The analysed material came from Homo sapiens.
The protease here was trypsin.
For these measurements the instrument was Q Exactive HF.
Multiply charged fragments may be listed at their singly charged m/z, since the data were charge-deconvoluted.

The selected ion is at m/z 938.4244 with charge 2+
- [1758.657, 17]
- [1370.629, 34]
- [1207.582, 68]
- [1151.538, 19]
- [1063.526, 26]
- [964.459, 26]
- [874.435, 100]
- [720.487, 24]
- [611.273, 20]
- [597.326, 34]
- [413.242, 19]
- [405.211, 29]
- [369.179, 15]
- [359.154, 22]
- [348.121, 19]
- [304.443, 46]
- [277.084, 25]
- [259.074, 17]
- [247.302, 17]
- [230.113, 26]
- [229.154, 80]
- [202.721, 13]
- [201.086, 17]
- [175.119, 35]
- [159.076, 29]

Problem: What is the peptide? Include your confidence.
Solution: SAAEM[Oxidation]YGSVTEHPSPSPL
Confidence: 0.99
Other possibilities: none found

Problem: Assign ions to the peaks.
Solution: 159.08 -> b2, 201.09 -> int(AE), 229.15 -> y2, 230.11 -> b3, 259.07 -> int(EM[Oxidation]-H2O), 277.08 -> int(EM[Oxidation]), 348.12 -> int(AEM[Oxidation]), 359.15 -> b4, 369.18 -> int(PSPS), 413.24 -> y4, 597.33 -> y6, 964.46 -> y9, 1063.53 -> y10, 1207.58 -> y12